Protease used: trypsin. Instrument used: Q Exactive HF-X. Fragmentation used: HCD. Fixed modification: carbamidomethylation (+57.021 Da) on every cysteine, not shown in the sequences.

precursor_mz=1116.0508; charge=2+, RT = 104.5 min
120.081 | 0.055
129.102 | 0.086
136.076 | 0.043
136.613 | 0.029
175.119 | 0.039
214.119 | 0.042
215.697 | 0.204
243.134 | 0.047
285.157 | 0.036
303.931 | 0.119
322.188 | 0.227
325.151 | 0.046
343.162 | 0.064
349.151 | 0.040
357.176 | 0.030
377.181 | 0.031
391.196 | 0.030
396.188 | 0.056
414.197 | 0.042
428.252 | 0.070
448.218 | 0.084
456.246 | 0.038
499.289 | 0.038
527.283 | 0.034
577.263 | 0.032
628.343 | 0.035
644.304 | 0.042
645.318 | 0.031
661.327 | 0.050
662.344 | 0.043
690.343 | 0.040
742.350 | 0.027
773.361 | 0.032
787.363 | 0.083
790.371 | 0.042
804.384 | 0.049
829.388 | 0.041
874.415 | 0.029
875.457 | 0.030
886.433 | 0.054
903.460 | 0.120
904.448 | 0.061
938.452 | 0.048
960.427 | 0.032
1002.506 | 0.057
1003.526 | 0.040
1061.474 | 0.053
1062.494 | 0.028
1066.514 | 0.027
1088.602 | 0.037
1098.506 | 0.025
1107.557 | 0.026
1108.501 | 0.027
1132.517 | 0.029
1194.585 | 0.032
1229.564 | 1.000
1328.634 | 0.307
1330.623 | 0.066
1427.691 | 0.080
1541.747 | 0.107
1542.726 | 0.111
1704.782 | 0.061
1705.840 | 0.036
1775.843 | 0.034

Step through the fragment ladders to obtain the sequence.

The neutral mass calculated from the precursor m/z 1116.0508 and charge 2+ is 2230.087 Da.

y series, reading in from the C-terminus, initial value water plus a proton (19.018):
y1 175.119: +156.101 = R
y2 322.188: +147.069 = F
y? 742.350: +420.162 = a gap, left open
y? 829.388: +87.038 = S
y? 960.427: +131.039 = M
y? 1061.474: +101.047 = T
y? 1132.517: +71.043 = A
y? 1229.564: +97.047 = P
y? 1328.634: +99.070 = V
y? 1427.691: +99.057 = V
y? 1541.747: +114.056 = N
y? 1775.843: +234.096 = a gap, perhaps A + Y, or F + S, or H + P
Delta mass, final y ion to intact peptide (MH+): 455.25 = a gap, left open

The b ladder begins at 1.007 (a proton) and is read from the N-terminus:
b2 243.134: +242.127 = a gap, perhaps E + L/I, or K + N
b? 357.176: +114.042 = a gap consistent with N, or G + G
b? 456.246: +99.070 = V
b? 527.283: +71.037 = A
b? 690.343: +163.060 = Y
b? 804.384: +114.041 = N
b? 903.460: +99.076 = V

These steps get as far as (242.127 Da)(114.042 Da)VAYNVVPATMS(420.162 Da)FR, leaving the gaps open.

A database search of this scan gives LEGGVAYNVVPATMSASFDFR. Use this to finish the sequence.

Gap 242.127 -> LE (242.127)
Gap 114.042 -> GG (114.043)
Gap 420.162 -> ASFD (420.164)
Calculated mass 2230.073 Da; observed 2230.087 Da.

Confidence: probable, 90%
Peak assignments:
F immonium 120.081
Y immonium 136.076
y1 175.119
int(NV) 214.119
b2 243.134
int(GGVA) 285.157
y2 322.188
int(EGGV) 343.162
int(AYN) 349.151
b4 357.176
int(YNV) 377.181
int(GVAY) 391.196
a5 428.252
int(VAYN) 448.218
b5 456.246
a6 499.289
b6 527.283
b7 690.343
y6 742.350
b8-NH3 787.363
b8 804.384
y7 829.388
a9 875.457
b9-NH3 886.433
b9 903.460
y8 960.427
y9 1061.474
y10 1132.517
y11 1229.564
y12 1328.634
y13 1427.691
y14 1541.747
y15 1704.782
y16 1775.843